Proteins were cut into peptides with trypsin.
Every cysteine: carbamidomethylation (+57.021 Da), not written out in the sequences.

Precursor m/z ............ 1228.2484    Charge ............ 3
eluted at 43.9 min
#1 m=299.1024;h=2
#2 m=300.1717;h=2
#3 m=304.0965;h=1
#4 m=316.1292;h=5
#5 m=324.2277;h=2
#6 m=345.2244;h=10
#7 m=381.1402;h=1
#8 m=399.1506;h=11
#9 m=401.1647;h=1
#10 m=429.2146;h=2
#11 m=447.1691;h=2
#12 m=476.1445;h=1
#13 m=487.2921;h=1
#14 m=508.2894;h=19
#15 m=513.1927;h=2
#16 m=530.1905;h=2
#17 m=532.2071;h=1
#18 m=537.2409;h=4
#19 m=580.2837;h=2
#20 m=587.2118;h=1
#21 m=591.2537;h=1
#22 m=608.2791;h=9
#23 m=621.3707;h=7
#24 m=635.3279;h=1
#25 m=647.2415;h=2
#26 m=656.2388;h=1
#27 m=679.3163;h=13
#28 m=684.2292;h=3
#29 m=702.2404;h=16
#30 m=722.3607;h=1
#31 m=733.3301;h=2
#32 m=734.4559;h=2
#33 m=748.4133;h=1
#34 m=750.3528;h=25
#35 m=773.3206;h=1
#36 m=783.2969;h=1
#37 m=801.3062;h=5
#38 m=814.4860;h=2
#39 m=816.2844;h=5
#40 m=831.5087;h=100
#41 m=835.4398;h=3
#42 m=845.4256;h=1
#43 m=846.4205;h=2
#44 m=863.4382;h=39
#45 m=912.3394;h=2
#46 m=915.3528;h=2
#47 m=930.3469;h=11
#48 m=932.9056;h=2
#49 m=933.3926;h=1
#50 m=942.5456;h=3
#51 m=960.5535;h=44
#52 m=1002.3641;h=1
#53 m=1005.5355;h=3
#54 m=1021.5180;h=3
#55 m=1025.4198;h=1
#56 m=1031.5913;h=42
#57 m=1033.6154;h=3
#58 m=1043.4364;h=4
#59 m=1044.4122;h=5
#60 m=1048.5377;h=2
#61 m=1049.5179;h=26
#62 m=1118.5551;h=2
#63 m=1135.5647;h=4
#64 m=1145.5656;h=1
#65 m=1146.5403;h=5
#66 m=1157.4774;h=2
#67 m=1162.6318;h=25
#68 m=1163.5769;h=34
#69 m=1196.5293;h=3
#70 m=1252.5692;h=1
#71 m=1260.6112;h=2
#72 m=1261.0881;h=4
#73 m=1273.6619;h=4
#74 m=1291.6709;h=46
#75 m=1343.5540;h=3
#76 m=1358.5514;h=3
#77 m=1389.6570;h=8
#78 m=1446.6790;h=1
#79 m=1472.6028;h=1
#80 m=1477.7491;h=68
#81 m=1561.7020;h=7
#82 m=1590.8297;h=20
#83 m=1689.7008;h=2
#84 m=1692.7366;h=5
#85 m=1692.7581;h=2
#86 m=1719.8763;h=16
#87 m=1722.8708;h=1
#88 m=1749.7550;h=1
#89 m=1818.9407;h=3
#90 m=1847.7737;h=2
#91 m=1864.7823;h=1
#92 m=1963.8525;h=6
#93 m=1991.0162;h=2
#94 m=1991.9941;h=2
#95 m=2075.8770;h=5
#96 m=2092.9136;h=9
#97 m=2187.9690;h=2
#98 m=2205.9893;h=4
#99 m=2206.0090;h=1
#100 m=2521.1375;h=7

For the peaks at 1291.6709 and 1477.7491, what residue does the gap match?
Gap: 186.0782 | Match: tryptophan (W) | Residue mass: 186.0793

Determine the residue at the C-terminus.
Residue: arginine (R).

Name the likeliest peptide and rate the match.
DGLNHAAAIWNPEGDMGDVEIWEMAEPLLYLGR
Probability: 99%
Alternatives: none close

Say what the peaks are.
IW internal at 300.1717 | GDM internal at 304.0965 | WE internal at 316.1292 | PLL internal at 324.2277 | y3 at 345.2244 | PEGD internal at 399.1506 | GDVE internal at 401.1647 | EIW internal at 429.2146 | WEM internal at 447.1691 | PLLY internal at 487.2921 | y4 at 508.2894 | PEGDM internal at 530.1905 | b5 at 537.2409 | a6 at 580.2837 | PEGDMG internal at 587.2118 | b6-NH3 at 591.2537 | b6 at 608.2791 | y5 at 621.3707 | b7 at 679.3163 | a8 at 722.3607 | b8-NH3 at 733.3301 | y6 at 734.4559 | b8 at 750.3528 | y7-NH3 at 814.4860 | y7 at 831.5087 | a9 at 835.4398 | b9-H2O at 845.4256 | b9-NH3 at 846.4205 | b9 at 863.4382 | b18²⁺ at 932.9056 | y8-H2O at 942.5456 | y8 at 960.5535 | a10 at 1021.5180 | y9 at 1031.5913 | b10 at 1049.5179 | b11-NH3 at 1146.5403 | y10 at 1162.6318 | b22²⁺ at 1196.5293 | b12 at 1260.6112 | y11-H2O at 1273.6619 | y11 at 1291.6709 | b13 at 1389.6570 | b14 at 1446.6790 | y12 at 1477.7491 | b15 at 1561.7020 | y13 at 1590.8297 | b16 at 1692.7366 | y14 at 1719.8763 | b17 at 1749.7550 | y15 at 1818.9407 | b18-NH3 at 1847.7737 | b18 at 1864.7823 | b19 at 1963.8525 | y17 at 1991.0162 | b20-NH3 at 2075.8770 | b20 at 2092.9136 | b21-H2O at 2187.9690 | b21 at 2205.9893 | b23 at 2521.1375

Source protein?
Hydantoinase B/oxoprolinase family protein (HG562_03450, A0AAE7TSL7, Helicobacter pylori), residues 457 to 489; the same sequence is also encoded elsewhere (other genes: 27).